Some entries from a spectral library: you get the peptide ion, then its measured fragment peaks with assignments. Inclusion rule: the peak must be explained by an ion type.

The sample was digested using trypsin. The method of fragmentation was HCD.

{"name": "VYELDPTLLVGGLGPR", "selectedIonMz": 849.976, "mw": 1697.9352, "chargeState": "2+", "peaks": [[157.097, 1, "int. VG"], [175.119, 1, "y1"], [197.128, 2, "int. TL-H2O"], [215.139, 1, "int. TL"], [225.123, 2, "int. EL-H2O"], [229.118, 1, "int. LD"], [235.144, 23, "a2"], [243.133, 1, "int. EL"], [263.139, 24, "b2"], [265.118, 2, "int. YE-CO"], [293.113, 8, "int. YE"], [294.181, 1, "int. PTL-H2O"], [312.191, 2, "int. PTL"], [329.192, 2, "y3"], [340.150, 5, "int. ELD-H2O"], [358.160, 6, "int. ELD"], [364.186, 2, "a3"], [392.181, 21, "b3"], [406.197, 3, "int. YEL"], [425.276, 2, "int. PTLL"], [442.276, 1, "y4"], [499.298, 2, "y5"], [505.265, 2, "b4"], [521.223, 5, "int. YELD"], [524.344, 2, "int. PTLLV"], [540.331, 4, "y11++"], [556.319, 15, "y6"], [592.297, 1, "a5"], [620.292, 5, "b5"], [655.388, 12, "y7"], [768.471, 18, "y8"], [881.555, 6, "y9"], [931.478, 1, "b8"], [982.602, 7, "y10"], [1044.563, 1, "b9"], [1061.645, 2, "y11-H2O"], [1079.655, 100, "y11"], [1176.669, 1, "y12-H2O"], [1194.681, 34, "y12"], [1307.764, 14, "y13"], [1418.796, 1, "y14-H2O"], [1436.805, 9, "y14"]]}
Confidence: almost certain, 99%

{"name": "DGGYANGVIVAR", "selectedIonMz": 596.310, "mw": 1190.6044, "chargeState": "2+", "peaks": [[136.075, 90, "imm(Y)"], [173.055, 7, "b2"], [175.118, 20, "y1"], [230.077, 25, "b3"], [246.155, 12, "y2"], [345.224, 16, "y3"], [365.145, 21, "a4"], [393.140, 11, "b4"], [458.308, 31, "y4"], [464.177, 7, "b5"], [557.377, 7, "y5"], [614.398, 45, "y6"], [711.414, 9, "y7-NH3"], [728.440, 82, "y7"], [782.451, 14, "y8-NH3"], [799.477, 100, "y8"], [962.540, 10, "y9"]]}
Confidence: almost certain, 99%

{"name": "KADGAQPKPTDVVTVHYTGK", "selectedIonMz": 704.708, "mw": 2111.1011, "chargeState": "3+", "peaks": [[200.139, 15, "b2"], [204.134, 22, "y2"], [226.155, 91, "int. PK"], [305.182, 40, "y3"], [314.134, 17, "int. PTD"], [315.166, 16, "b3"], [372.151, 12, "int. DGAQ"], [413.203, 14, "int. PTDV"], [425.214, 26, "b5-H2O"], [443.225, 30, "b5"], [447.245, 13, "b9++"], [468.246, 26, "y4"], [497.769, 11, "b10++"], [512.271, 10, "int. PTDVV"], [554.257, 36, "b6-NH3"], [555.283, 38, "b11++"], [571.283, 100, "b6"], [604.818, 24, "b12++"], [605.304, 56, "y5"], [638.350, 13, "int. PKPTDV"], [654.351, 11, "b13++"], [658.846, 40, "y12++"], [659.348, 43, "y12++ iso1"], [668.336, 14, "b7"], [698.705, 32, "prec-H2O+++"], [699.036, 53, "prec-NH3+++"], [745.405, 12, "b15-H2O++"], [771.420, 22, "y14++"], [796.431, 59, "b8"], [805.421, 73, "y7"], [899.478, 18, "y17++"], [904.487, 57, "y8"], [956.993, 28, "y18++"], [957.493, 38, "y18++ iso1"], [992.511, 45, "y19++"], [1003.558, 29, "y9"], [1109.559, 13, "b11"], [1118.583, 31, "y10"], [1219.632, 21, "y11"], [1316.684, 90, "y12"]]}
Confidence: almost certain, 99%

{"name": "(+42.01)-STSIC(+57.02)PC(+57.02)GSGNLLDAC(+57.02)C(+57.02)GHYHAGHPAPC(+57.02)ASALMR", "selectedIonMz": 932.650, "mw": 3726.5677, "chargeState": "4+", "peaks": [[213.087, 10, "b2-H2O"], [230.095, 8, "int. C(+57.02)P-CO"], [258.090, 14, "int. C(+57.02)P"], [300.119, 76, "b3-H2O"], [315.112, 6, "int. PC(+57.02)G"], [318.129, 29, "b3"], [403.218, 6, "a4"], [413.203, 70, "b4-H2O"], [418.121, 11, "int. C(+57.02)PC(+57.02)"], [431.213, 31, "b4"], [453.220, 13, "y8++"], [537.264, 8, "y10++"], [573.208, 6, "int. PC(+57.02)GSGN"], [738.353, 10, "y14++"], [819.883, 7, "y15++"], [905.432, 43, "y8"], [960.754, 10, "y27+++"], [996.940, 6, "y18++"], [997.441, 11, "y18++ iso1"], [1014.097, 12, "y28+++"], [1046.449, 100, "y29+++"], [1073.521, 59, "y10"], [1076.954, 10, "y19++"], [1099.792, 38, "y30+++"], [1112.472, 26, "y20++"], [1169.985, 29, "y21++"], [1226.527, 24, "y22++"], [1267.600, 10, "y12"], [1283.066, 10, "y23++"], [1338.636, 7, "y13"], [1368.599, 8, "y25++"], [1412.116, 6, "y26++"], [1440.627, 16, "y27++"]]}
Confidence: almost certain, 99%

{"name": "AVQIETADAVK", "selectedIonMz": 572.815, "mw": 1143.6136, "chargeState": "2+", "peaks": [[129.102, 26, "y1-H2O"], [143.118, 88, "a2"], [147.113, 16, "y1"], [171.113, 38, "b2"], [214.155, 22, "int. QI-CO"], [228.134, 9, "int. VQ"], [242.149, 7, "int. QI"], [246.181, 8, "y2"], [294.156, 9, "y6-NH3++"], [299.171, 45, "b3"], [317.218, 15, "y3"], [432.245, 13, "y4"], [478.756, 72, "y9-H2O++"], [503.282, 19, "y5"], [604.330, 51, "y6"], [715.361, 17, "y7-H2O"], [733.372, 85, "y7"], [810.398, 7, "b8-H2O"], [846.456, 100, "y8"], [956.505, 8, "y9-H2O"], [957.490, 23, "y9-NH3"], [974.514, 41, "y9"]]}
Confidence: almost certain, 99%